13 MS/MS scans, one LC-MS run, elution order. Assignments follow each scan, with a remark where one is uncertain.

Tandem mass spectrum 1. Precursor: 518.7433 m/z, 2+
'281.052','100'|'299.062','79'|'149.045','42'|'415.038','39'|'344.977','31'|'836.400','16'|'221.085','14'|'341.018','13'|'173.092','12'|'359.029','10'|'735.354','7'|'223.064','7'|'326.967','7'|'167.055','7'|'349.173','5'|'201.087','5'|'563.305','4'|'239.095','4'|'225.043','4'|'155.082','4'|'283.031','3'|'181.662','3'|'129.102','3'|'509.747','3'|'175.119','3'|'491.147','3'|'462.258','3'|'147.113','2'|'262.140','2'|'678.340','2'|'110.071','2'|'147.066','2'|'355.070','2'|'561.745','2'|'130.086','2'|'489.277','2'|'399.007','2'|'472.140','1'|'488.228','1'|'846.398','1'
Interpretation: AETGDTLSDK
Assignment confidence: fairly high
Competing matches: none in contention
Error: +0.0 ppm | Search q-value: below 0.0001 | Source protein: Elongation factor G-like protein (Rv0120c, P9WNM9) | Taxon: Mycobacterium tuberculosis
Interpreted peaks: y(8) 836.400, a(2) 173.092, y(7) 735.354, y(3) 349.173, b(2) 201.087, y(5) 563.305, y(1)-H2O 129.102, y(4) 462.258, y(1) 147.113, y(2) 262.140, y(1)-NH3 130.086

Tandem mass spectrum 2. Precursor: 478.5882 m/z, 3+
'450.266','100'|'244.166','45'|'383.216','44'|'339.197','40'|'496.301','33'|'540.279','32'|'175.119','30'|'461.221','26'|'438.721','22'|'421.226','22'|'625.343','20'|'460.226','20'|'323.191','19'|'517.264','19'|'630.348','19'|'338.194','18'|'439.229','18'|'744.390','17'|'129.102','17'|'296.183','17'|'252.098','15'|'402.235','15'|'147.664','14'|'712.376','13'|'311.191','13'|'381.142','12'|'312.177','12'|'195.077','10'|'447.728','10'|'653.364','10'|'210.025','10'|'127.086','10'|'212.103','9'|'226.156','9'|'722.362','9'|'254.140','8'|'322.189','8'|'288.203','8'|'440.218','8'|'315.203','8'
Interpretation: AKHGSAAGTLTTYR
Assignment confidence: fairly high
Competing matches: none in contention
Error: +0.3 ppm | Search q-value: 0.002 | Source protein: (3R)-3-[(carboxymethyl)amino]fatty acid oxygenase/decarboxylase (Rv0097, P9WG83) | Taxon: Mycobacterium tuberculosis
Interpreted peaks: y(4) 540.279, y(1) 175.119, y(3)-H2O 421.226, y(3) 439.229, y(5) 653.364

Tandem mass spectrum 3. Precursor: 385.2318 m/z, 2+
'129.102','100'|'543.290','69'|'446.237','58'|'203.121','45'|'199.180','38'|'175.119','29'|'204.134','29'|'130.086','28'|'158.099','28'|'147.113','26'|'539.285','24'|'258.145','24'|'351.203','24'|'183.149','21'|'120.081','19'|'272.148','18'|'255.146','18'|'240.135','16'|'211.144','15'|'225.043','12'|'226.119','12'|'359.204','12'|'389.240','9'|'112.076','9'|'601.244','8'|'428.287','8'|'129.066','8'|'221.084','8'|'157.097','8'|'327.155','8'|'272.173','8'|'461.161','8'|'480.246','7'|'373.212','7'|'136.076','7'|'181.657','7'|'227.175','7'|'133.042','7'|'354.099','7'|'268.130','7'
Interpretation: LLPSSPR
Assignment confidence: high
Competing matches: none in contention
Error: -0.4 ppm | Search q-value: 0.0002 | Source protein: Probable O-methyltransferase Omt (omt, O06551) | Taxon: Mycobacterium tuberculosis
Interpreted peaks: y(5) 543.290, y(4) 446.237, a(2) 199.180, y(1) 175.119, y(5)++ 272.148, y(2)-NH3 255.146, y(3) 359.204, y(2) 272.173, b(2) 227.175

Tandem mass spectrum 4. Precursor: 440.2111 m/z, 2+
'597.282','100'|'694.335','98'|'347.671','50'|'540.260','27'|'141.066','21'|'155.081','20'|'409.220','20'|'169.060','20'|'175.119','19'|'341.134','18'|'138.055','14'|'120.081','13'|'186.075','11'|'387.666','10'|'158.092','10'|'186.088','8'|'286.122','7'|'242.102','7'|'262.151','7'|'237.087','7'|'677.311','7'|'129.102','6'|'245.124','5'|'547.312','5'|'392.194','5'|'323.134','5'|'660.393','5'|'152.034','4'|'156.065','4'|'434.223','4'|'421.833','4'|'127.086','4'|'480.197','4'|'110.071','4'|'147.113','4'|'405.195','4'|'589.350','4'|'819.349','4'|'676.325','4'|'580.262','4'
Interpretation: ANPGMFSR
Assignment confidence: high
Competing matches: none in contention
Error: +0.9 ppm | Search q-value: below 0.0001 | Source protein: Ribosome-recycling factor (frr, P9WGY1) | Taxon: Mycobacterium tuberculosis
Interpreted peaks: y(5) 597.282, y(6) 694.335, y(6)++ 347.671, y(4) 540.260, internal PG 155.081, y(3) 409.220, b(2)-NH3 169.060, y(1) 175.119, imm F 120.081, a(2) 158.092, b(2) 186.088, internal PGM 286.122, y(2) 262.151, y(6)-NH3 677.311, y(2)-NH3 245.124, y(3)-NH3 392.194, b(4)-NH3 323.134, internal PG-CO 127.086, y(6)-H2O 676.325

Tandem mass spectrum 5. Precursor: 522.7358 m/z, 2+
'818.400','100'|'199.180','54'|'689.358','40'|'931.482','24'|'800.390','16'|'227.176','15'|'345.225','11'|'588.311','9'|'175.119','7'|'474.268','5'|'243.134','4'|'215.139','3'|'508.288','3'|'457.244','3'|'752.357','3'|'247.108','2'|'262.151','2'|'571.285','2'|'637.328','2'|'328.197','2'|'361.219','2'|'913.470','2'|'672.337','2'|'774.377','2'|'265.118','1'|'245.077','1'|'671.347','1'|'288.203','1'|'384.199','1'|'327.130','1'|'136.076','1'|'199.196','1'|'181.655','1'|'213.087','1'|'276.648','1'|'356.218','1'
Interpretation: EYDEFVSR
Assignment confidence: fairly high
Competing matches: none in contention
Error: +1.0 ppm | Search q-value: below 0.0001 | Source protein: Putative malate oxidoreductase [NAD] (mez, P9WK25) | Taxon: Mycobacterium tuberculosis
Interpreted peaks: y(1) 175.119, y(4) 508.288, y(6) 752.357, y(2) 262.151, y(5) 637.328, y(3) 361.219, a(2) 265.118, imm Y 136.076
Probable co-eluting peptide: LLETNEGLR (2+), giving b(2) 227.176, y(2) 288.203, y(3) 345.225, b(3) 356.218, y(4) 474.268, y(5) 588.311, y(6) 689.358, y(7) 818.400, y(8) 931.482

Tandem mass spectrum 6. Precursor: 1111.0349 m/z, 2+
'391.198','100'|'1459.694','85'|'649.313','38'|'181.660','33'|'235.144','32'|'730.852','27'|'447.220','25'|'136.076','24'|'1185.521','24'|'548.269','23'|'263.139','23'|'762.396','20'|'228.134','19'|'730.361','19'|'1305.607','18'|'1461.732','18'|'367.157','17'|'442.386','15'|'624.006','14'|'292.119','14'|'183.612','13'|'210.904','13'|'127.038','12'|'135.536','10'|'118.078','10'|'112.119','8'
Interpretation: YVQVNGTPGPDETTLTTGDAGK
Assignment confidence: fairly high
Competing matches: none in contention
Error: +0.3 ppm | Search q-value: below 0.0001 | Source protein: Superoxide dismutase [Cu-Zn] (sodC, P9WGE9) | Taxon: Mycobacterium tuberculosis
Interpreted peaks: b(3) 391.198, y(7) 649.313, a(2) 235.144, y(5) 447.220, imm Y 136.076, y(6) 548.269, b(2) 263.139, y(8) 762.396, internal VQ 228.134, y(15)++ 730.361, y(13) 1305.607

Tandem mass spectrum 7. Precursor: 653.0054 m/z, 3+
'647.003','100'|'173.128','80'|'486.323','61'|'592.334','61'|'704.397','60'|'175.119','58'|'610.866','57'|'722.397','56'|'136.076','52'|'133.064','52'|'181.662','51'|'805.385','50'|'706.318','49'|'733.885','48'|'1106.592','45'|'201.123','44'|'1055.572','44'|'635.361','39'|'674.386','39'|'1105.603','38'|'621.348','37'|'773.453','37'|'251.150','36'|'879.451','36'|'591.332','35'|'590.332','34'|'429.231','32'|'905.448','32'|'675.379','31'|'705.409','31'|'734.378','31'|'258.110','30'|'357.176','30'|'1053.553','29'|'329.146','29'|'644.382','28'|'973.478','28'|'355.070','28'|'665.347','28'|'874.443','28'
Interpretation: DEHPGAVVVSYVNTTAAVK
Assignment confidence: low
Competing matches: none in contention
Interpreted peaks: precursor-H2O+++ 647.003, y(7) 704.397, imm Y 136.076, b(8) 805.385, b(7) 706.318, y(10) 1053.553, b(10)-H2O 973.478

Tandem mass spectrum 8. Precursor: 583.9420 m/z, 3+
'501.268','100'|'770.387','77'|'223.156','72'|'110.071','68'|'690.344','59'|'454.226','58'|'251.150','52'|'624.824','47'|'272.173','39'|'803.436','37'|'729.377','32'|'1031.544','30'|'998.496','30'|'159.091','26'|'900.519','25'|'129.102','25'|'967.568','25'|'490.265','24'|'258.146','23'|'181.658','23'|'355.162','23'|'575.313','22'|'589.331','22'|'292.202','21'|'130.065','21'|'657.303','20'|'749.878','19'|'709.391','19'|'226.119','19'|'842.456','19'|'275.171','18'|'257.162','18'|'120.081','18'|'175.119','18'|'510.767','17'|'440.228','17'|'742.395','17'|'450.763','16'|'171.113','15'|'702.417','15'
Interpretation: AEAGATMEWIDGNIGSK
Assignment confidence: low
Competing matches: none in contention
Interpreted peaks: y(5)-NH3 501.268, y(7) 690.344, y(8) 803.436, imm W 159.091, y(1)-H2O 129.102, y(6) 575.313

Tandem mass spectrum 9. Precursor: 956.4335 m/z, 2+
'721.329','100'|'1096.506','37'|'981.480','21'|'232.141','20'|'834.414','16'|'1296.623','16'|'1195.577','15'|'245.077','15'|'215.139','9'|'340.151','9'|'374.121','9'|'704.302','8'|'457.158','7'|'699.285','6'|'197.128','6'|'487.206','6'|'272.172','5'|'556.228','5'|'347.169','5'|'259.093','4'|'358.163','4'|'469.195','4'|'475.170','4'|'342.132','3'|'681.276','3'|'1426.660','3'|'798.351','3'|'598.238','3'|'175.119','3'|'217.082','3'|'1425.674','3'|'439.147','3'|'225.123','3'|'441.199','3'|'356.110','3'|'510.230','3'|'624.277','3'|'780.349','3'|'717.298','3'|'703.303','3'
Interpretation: EIDEETVDFIPNYDGR
Assignment confidence: high
Competing matches: none in contention
Error: -0.5 ppm | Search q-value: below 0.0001 | Source protein: DNA gyrase subunit A (gyrA, P9WG47) | Taxon: Mycobacterium tuberculosis
Interpreted peaks: y(6) 721.329, y(9) 1096.506, y(8) 981.480, y(2) 232.141, y(7) 834.414, y(11) 1296.623, y(10) 1195.577, internal DE 245.077, a(2) 215.139, b(3)-H2O 340.151, internal DEE 374.121, y(6)-NH3 704.302, b(6)-H2O 699.285, b(4) 487.206, y(3) 347.169, internal EE 259.093, b(3) 358.163, b(4)-H2O 469.195, internal DEET 475.170, b(7)-H2O 798.351, b(5)-H2O 598.238, y(1) 175.119, internal DE-CO 217.082, y(12) 1425.674, b(2)-H2O 225.123, internal DEE-H2O 356.110, y(4) 510.230, y(5) 624.277, b(6) 717.298

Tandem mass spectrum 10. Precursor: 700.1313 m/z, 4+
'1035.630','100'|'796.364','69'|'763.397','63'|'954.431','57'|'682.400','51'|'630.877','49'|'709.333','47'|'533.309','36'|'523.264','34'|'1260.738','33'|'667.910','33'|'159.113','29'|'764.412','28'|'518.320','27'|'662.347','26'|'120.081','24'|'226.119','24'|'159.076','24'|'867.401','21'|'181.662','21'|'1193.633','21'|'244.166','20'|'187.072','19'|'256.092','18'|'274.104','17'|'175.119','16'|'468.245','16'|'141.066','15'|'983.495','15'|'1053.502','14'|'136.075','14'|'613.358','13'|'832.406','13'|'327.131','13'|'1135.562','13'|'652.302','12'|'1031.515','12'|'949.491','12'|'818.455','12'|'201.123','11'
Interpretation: ADSAGTLVSSHLMGPIPQPSAIRPGIPK
Assignment confidence: low
Competing matches: none in contention
Interpreted peaks: y(10) 1035.630, y(12)++ 630.877, internal PIPQP 533.309, y(12) 1260.738, y(10)++ 518.320, a(2) 159.076, y(2) 244.166, b(2) 187.072, b(3)-H2O 256.092, b(3) 274.104, b(4)-H2O 327.131, y(24)+++ 818.455

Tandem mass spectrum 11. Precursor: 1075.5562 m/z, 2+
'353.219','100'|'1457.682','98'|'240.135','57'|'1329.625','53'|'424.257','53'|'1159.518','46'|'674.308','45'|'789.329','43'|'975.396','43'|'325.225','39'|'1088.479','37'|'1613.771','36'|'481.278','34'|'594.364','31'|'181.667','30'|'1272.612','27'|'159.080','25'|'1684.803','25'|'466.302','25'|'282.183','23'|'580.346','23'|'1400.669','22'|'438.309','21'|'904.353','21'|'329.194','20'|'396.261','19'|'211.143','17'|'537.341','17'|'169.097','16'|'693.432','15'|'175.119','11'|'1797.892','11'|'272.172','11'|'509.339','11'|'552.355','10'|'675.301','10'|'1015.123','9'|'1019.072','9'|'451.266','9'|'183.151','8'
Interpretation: IPAALAGVGAGLAIADDC[+57.0215]ANGPR
Assignment confidence: high
Competing matches: none in contention
Error: +1.3 ppm | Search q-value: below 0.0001 | Source protein: Conserved protein (Rv1770, O06803) | Taxon: Mycobacterium tuberculosis
Interpreted peaks: b(4) 353.219, y(15) 1457.682, internal PAA 240.135, y(13) 1329.625, internal PAALA 424.257, y(11) 1159.518, y(6) 674.308, y(7) 789.329, y(9) 975.396, a(4) 325.225, y(10) 1088.479, y(17) 1613.771, internal PAALAG 481.278, b(7) 594.364, y(12) 1272.612, y(18) 1684.803, b(5) 466.302, b(3) 282.183, y(14) 1400.669, a(5) 438.309, y(8) 904.353, y(3) 329.194, b(2) 211.143, b(6) 537.341, internal PA 169.097, b(8) 693.432, y(1) 175.119, y(19) 1797.892, y(2) 272.172, a(2) 183.151

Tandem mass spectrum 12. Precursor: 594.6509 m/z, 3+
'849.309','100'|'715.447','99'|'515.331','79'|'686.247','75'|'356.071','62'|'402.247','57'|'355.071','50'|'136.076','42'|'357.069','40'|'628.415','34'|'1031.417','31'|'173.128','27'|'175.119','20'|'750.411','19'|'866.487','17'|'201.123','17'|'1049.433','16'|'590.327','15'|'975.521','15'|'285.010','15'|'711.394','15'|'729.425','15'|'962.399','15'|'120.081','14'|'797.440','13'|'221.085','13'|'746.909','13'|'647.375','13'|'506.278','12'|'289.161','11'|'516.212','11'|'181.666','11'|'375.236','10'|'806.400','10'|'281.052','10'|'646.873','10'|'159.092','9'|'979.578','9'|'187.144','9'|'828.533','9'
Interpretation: STTAELAELHDLVGGLR
Assignment confidence: fairly high
Competing matches: none in contention
Error: -0.6 ppm | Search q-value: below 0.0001 | Source protein: Uncharacterized protein Rv0250c (Rv0250c, O53672) | Taxon: Mycobacterium tuberculosis
Interpreted peaks: y(4) 402.247, y(1) 175.119, y(8) 866.487, y(11)++ 590.327, y(13)++ 711.394, y(7) 729.425, y(15)++ 797.440, y(14)++ 746.909, y(12)++ 13C 647.375, y(12)++ 646.873, y(9) 979.578

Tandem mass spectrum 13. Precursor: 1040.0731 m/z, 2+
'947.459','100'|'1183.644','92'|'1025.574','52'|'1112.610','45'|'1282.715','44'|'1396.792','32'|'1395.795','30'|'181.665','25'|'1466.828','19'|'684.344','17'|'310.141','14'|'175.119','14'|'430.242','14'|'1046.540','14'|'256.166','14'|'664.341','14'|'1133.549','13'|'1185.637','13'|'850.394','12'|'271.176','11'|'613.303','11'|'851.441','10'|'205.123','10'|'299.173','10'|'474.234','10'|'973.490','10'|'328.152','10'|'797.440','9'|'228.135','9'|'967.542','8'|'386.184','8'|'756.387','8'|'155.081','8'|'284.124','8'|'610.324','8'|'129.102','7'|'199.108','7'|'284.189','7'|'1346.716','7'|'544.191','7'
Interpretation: AAGVQWALVASPAVVEQLGGR
Assignment confidence: fairly high
Competing matches: none in contention
Error: +2.1 ppm | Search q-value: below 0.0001 | Source protein: Osmosensory protein A (OprA, O33361) | Taxon: Mycobacterium tuberculosis
Interpreted peaks: y(12) 1183.644, y(10) 1025.574, y(11) 1112.610, y(13) 1282.715, y(14) 13C 1396.792, y(14) 1395.795, y(15) 1466.828, b(7) 684.344, y(1) 175.119, a(4) 271.176, b(6) 613.303, b(4) 299.173, b(8) 797.440, internal VQ 228.135, b(10) 967.542, internal QWA 386.184

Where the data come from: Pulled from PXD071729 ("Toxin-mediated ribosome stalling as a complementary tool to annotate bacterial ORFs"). Source organism: Mycobacterium tuberculosis H37Rv. Cultures induced with anhydrotetracycline 36 h, labelled with azidohomoalanine 12 h; newly synthesized proteins captured on alkyne click-chemistry resin, on-column trypsin digestion; label-free LC-MS/MS on Orbitrap Eclipse. Digestion of the proteins employed trypsin. The mass spectrometer was Orbitrap Eclipse.